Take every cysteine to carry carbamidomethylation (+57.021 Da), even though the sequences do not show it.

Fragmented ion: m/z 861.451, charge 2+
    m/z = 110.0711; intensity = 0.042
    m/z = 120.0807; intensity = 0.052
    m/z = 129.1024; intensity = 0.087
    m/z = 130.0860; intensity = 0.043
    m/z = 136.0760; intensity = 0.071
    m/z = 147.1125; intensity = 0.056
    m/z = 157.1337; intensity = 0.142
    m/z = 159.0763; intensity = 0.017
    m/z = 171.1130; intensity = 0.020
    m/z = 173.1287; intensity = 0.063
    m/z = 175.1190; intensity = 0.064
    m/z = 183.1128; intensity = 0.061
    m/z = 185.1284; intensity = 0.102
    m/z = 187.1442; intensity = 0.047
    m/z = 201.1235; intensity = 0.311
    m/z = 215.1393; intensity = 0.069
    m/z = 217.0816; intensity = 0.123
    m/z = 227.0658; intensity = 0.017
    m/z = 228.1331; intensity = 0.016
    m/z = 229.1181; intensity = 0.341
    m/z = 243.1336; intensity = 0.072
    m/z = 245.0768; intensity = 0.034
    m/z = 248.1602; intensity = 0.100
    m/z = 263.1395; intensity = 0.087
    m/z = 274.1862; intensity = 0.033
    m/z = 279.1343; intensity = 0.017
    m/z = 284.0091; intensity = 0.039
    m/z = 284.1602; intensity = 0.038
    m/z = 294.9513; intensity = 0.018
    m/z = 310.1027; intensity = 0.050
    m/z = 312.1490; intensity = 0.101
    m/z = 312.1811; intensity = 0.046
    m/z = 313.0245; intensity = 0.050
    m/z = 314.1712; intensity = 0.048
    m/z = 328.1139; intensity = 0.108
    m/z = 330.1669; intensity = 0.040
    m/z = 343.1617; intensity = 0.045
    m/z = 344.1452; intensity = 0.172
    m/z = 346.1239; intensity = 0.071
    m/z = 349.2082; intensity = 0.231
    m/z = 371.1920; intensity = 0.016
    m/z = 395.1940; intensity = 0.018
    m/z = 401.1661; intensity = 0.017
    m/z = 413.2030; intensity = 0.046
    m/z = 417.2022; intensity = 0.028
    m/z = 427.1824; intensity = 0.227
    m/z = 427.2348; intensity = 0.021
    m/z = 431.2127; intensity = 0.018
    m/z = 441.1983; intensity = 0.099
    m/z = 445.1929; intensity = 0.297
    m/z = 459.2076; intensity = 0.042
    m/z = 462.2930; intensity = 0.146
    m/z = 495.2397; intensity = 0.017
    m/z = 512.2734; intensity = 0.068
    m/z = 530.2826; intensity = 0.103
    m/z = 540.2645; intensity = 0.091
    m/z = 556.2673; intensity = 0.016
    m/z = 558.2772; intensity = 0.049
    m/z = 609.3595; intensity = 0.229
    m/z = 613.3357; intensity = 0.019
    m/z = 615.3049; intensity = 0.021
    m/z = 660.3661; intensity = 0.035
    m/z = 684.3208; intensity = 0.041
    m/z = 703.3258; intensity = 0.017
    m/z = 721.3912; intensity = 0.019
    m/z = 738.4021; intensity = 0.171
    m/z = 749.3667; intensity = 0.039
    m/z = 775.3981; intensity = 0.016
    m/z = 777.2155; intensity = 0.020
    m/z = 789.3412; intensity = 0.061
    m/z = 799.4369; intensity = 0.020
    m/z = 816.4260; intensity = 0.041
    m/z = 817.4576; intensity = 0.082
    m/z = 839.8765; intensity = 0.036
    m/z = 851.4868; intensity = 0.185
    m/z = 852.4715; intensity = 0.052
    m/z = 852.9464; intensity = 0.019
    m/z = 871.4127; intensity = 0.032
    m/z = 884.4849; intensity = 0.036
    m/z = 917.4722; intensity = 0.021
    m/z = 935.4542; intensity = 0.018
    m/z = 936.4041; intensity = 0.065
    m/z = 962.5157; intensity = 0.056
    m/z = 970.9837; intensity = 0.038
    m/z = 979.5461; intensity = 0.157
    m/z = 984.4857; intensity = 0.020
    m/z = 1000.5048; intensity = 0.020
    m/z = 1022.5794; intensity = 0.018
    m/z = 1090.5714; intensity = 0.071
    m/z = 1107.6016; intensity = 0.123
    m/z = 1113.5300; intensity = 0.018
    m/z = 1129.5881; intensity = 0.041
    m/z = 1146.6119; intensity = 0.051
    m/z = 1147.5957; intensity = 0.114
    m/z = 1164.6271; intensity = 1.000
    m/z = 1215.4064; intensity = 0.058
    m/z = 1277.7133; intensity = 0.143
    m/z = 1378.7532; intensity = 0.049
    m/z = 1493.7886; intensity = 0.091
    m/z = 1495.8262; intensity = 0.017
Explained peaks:
ion	m/z
F immonium	120.0807
y(1)-18	129.1024
y(1)-17	130.0860
y(1)	147.1125
int IG	171.1130
int TI-28	187.1442
a(2)	201.1235
int TI	215.1393
int DT	217.0816
int ED-18	227.0658
b(2)	229.1181
int LE	243.1336
int ED	245.0768
y(2)	248.1602
int EDT-18	328.1139
int DTI	330.1669
b(3)	344.1452
int EDT	346.1239
y(3)	349.2082
int QLE	371.1920
b(4)-18	427.1824
b(4)	445.1929
int EDTI	459.2076
y(4)	462.2930
a(5)	530.2826
b(5)-18	540.2645
b(5)	558.2772
y(5)	609.3595
y(6)	738.4021
y(7)	851.4868
b(8)	871.4127
y(8)-17	962.5157
y(8)	979.5461
y(9)-17	1090.5714
y(9)	1107.6016
y(10)-18	1146.6119
y(10)-17	1147.5957
y(10)	1164.6271
y(11)	1277.7133
y(12)	1378.7532
y(13)	1493.7886
Shortlist:
* VEDTIGQQLEFLTTK (almost certain, 99%)
Mods: none
Molecular formula: C76H124N18O27
Monoisotopic mass: 1720.8883 Da
Matched intensity: 69%
Cleavages seen: 13 of 14
Protein: Interferon-induced protein with tetratricopeptide repeats 5 (IFIT5, Q13325)
Residues: 34-48
Protein's organism: Homo sapiens

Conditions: This sample is of Homo sapiens origin. Frag. method: HCD.